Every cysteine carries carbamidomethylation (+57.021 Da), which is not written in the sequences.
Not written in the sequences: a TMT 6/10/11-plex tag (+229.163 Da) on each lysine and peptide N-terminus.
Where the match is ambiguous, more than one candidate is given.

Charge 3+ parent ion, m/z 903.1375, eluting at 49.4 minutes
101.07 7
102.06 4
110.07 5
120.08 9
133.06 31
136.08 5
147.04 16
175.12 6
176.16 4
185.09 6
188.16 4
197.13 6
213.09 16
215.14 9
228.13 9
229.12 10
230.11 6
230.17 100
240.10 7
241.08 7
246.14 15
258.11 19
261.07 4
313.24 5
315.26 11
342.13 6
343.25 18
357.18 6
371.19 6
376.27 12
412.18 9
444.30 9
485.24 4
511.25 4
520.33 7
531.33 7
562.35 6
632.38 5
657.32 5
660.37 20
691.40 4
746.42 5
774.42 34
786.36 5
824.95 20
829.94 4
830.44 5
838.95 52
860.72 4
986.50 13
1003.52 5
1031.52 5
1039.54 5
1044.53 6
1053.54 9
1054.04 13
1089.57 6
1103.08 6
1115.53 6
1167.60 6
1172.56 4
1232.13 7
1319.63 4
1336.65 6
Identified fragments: 133.06 (y1), 246.14 (y2), 343.25 (b1), 444.30 (b2), 531.33 (b3), 660.37 (b4), 774.42 (b5), 986.50 (b7), 1115.53 (b8), 1172.56 (b9), 1319.63 (b10), 838.95 (b11++), 1053.54 (b16++), 1103.08 (b17++), 228.13 (y2-H2O), 229.12 (y2-NH3), 357.18 (y3-H2O), 485.24 (y4-H2O), 829.94 (b11-H2O++), 830.44 (b11-NH3++), 1044.53 (b16-H2O++), 315.26 (a1), 632.38 (a4), 746.42 (a5), 185.09 (PS internal), 213.09 (PD internal), 230.11 (QE-CO internal), 240.10 (QE-H2O internal), 258.11 (QE internal), 342.13 (PDE internal), 371.19 (QEL internal), 562.35 (GFK internal), 691.40 (EGFK internal), 101.07 (Q immonium), 102.06 (E immonium), 120.08 (F immonium), 230.17 (intact tag), 1054.04 (b16++ M+1)
Proposed sequence: ITSENPDEGFKPSSGTVQELN
P(correct): 90%
Formula: C111[13C]8H189N27[15N]2O42; Calculated mass: 2706.3754 Da; Precursor mass error: +5.6 ppm; Explained intensity: 74%; Bond coverage: 14 of 20; Observed mass: 2706.391 Da; Peptide ends: one end was not made by the enzyme

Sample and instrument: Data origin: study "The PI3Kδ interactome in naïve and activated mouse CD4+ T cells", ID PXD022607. The specimen is from Mus musculus. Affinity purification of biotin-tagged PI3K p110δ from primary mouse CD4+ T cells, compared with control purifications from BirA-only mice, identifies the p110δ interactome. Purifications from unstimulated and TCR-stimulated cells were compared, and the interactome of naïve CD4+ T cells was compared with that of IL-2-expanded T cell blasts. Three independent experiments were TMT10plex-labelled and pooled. The sample: material: CD4+ T cell blasts; extract: streptavidin affinity purification; mixed: p110δ-AviTag vs control pull-down, unstimulated vs TCR-stimulated. Proteins were cut into peptides with trypsin. Instrument and fragmentation method: Q Exactive Plus, HCD.